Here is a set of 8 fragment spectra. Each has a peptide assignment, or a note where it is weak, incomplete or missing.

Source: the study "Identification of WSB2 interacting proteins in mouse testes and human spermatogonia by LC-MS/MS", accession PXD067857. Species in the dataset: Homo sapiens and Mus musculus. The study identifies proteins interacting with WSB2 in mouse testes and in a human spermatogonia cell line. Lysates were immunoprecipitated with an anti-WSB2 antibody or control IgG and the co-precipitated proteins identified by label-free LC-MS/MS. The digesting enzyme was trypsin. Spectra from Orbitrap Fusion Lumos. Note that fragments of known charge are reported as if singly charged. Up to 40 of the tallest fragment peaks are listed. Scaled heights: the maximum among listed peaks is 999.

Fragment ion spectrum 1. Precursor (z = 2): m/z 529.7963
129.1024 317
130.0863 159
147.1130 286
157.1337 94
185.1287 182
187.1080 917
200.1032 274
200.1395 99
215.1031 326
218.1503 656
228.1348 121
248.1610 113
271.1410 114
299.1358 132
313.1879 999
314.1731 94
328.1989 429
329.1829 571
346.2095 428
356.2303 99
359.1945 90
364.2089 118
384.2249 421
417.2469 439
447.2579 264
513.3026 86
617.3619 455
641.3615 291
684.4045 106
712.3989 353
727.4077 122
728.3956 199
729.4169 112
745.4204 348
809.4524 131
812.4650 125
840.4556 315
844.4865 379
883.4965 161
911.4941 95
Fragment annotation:
147.1130,y1
248.1610,y2
447.2579,y4
617.3619,y5
745.4204,y6
844.4865,y7
215.1031,b2
314.1731,b3
129.1024,y1-H2O
130.0863,y1-NH3
359.1945,y3-NH3
727.4077,y6-H2O
728.3956,y6-NH3
364.2089,y6-H2O++
187.1080,a2
Likeliest peptide: DVVQK(ac)AQTK
Chance of being right: 0.90
Theoretical neutral mass: 1057.5768 Da | Share of listed intensity explained: 38%

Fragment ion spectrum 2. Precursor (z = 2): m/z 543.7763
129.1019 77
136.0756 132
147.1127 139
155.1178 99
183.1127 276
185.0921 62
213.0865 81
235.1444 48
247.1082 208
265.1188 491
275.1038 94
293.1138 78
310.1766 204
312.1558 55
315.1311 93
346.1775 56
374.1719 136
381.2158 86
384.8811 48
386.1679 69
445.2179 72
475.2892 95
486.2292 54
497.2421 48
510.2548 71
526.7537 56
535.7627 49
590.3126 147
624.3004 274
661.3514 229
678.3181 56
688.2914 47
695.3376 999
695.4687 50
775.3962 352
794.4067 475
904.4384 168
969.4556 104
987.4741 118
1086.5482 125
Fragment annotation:
147.1127,y1
475.2892,y4
590.3126,y5
661.3514,y6
775.3962,y7
904.4384,y8
183.1127,b2
312.1558,b3
497.2421,b5
129.1019,y1-H2O
155.1178,a2
1086.5482,p
315.1311,int. ENA
Likeliest peptide: (+26)-VGENADSQIK
Chance of being right: 0.45

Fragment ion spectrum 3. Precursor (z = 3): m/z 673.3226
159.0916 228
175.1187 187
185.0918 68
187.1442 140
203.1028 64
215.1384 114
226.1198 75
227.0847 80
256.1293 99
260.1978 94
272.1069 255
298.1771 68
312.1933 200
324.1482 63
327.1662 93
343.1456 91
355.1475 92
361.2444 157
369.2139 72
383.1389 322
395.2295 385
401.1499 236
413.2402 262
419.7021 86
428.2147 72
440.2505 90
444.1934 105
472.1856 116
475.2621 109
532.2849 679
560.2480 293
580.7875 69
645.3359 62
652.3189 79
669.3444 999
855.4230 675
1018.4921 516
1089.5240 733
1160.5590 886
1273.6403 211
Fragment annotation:
175.1187,y1
475.2621,y4
532.2849,y5
669.3444,y6
855.4230,y7
428.2147,y7++
1018.4921,y8
1089.5240,y9
1160.5590,y10
580.7875,y10++
1273.6403,y11
272.1069,b2
401.1499,b3
472.1856,b4
652.3189,y6-NH3
419.7021,y7-NH3++
383.1389,b3-H2O
444.1934,a4
185.0918,int. TT-H2O
187.1442,int. TI-CO
203.1028,int. TT
215.1384,int. TI
324.1482,int. WH
159.0916,Imm-W
Likeliest peptide: C(pyrocam)KEAATTIAAYWHGTQAR
Chance of being right: 0.75

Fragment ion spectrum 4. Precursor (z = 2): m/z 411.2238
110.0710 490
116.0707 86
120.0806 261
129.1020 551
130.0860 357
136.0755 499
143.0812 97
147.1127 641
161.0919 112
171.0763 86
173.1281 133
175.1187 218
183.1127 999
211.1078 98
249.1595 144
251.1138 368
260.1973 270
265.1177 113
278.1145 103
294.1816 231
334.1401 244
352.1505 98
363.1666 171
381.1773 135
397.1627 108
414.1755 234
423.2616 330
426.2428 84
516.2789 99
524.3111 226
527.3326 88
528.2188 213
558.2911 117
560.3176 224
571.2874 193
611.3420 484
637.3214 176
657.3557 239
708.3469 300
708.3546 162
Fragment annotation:
147.1127,y1
260.1973,y2
423.2616,y3
524.3111,y4
611.3420,y5
211.1078,b2
129.1020,y1-H2O
130.0860,y1-NH3
381.1773,b4-H2O
183.1127,a2
265.1177,int. TY
334.1401,int. STY-H2O
352.1505,int. STY
136.0755,Imm-Y
Likeliest peptide: (pyro)-EVSTYIK
Chance of being right: 0.70

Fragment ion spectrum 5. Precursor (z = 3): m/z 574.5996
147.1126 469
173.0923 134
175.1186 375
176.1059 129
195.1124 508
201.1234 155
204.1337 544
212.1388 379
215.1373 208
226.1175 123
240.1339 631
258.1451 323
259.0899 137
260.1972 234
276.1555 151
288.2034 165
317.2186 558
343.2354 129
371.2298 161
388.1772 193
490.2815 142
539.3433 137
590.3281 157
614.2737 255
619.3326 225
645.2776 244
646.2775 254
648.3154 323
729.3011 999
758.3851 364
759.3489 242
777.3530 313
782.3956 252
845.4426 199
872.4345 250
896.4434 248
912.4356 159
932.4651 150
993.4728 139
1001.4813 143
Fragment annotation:
147.1126,y1
260.1972,y2
619.3326,y5
782.3956,y6
896.4434,y7
388.1772,b3
614.2737,b5
729.3011,b6
343.2354,y3-H2O
Likeliest peptide: GC(cam)R(me)PEDPNYEETIK
Chance of being right: 0.70
Close rivals: GC(cam)RPE(me)DPNYEETIK [0.15]
Positional isomers that this scan does not fully resolve.
From protein: TNF receptor-associated factor 6 (Traf6, P70196) | Organism: Mus musculus

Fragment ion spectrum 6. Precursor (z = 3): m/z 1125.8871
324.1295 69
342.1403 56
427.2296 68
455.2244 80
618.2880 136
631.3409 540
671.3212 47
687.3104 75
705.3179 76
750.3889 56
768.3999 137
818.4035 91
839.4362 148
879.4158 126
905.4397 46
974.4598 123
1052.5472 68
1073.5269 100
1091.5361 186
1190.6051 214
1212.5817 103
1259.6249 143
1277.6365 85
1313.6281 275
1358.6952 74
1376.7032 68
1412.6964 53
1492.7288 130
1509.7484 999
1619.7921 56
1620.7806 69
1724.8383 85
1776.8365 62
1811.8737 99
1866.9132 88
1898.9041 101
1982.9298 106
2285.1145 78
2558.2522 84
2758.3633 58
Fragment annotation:
631.3409,y6
768.3999,y7
839.4362,y8
1052.5472,y10
1212.5817,y11
1313.6281,y12
1412.6964,y13
1509.7484,y14
1724.8383,y16
1811.8737,y17
1898.9041,y18
2285.1145,y22
2558.2522,y25
2758.3633,y27
342.1403,b4
455.2244,b5
618.2880,b6
705.3179,b7
818.4035,b8
905.4397,b9
1091.5361,b11
1190.6051,b12
1277.6365,b13
1376.7032,b14
1866.9132,b19
750.3889,y7-H2O
1492.7288,y14-NH3
1619.7921,y15-H2O
1620.7806,y15-NH3
1982.9298,y19-NH3
324.1295,b4-H2O
687.3104,b7-H2O
974.4598,b10-H2O
1073.5269,b11-H2O
1259.6249,b13-H2O
1358.6952,b14-H2O
427.2296,a5
671.3212,int. PVTC(cam)NV
Likeliest peptide: QSS(-h2o)GLYSLSSVVSVTSSSQPVTC(cam)NVAHPATNTK
Chance of being right: 0.40
Close rivals: QS(-h2o)SGLYSLSSVVSVTSSSQPVTC(cam)NVAHPATNTK [0.40]
Positional isomers that this scan does not fully resolve.

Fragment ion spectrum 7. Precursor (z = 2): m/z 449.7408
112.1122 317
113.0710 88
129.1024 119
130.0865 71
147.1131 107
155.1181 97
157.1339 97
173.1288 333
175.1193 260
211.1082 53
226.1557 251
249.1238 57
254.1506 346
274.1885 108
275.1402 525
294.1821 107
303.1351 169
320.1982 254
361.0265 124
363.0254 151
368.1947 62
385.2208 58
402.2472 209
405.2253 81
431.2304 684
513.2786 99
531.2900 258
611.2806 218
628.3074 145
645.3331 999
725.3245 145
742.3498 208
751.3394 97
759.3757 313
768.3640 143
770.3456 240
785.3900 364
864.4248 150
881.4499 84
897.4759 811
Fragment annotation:
175.1193,y1
274.1885,y2
402.2472,y3
531.2900,y4
368.1947,b4
249.1238,b5++
385.2208,y3-NH3
513.2786,y4-H2O
Likeliest peptide: KD(-h2o)AAEQVR
Chance of being right: 0.35

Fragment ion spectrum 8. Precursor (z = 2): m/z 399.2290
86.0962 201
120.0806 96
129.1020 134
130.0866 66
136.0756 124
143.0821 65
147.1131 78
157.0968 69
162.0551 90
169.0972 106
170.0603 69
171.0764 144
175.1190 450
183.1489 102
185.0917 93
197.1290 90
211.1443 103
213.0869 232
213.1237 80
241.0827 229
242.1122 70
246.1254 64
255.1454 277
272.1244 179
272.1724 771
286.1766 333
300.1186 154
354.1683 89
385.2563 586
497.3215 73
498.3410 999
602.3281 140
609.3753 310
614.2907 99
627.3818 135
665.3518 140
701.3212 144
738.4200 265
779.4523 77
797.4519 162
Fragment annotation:
175.1190,y1
272.1724,y2
385.2563,y3
498.3410,y4
627.3818,y5
171.0764,b2
300.1186,b3
255.1454,y2-NH3
609.3753,y5-H2O
143.0821,a2
272.1244,a3
797.4519,p
183.1489,int. LP-CO
211.1443,int. LP
86.0962,Imm-L/I
Likeliest peptide: (ac)-GAEILPR
Chance of being right: 0.90
Theoretical neutral mass: 796.4443 Da | Share of listed intensity explained: 60%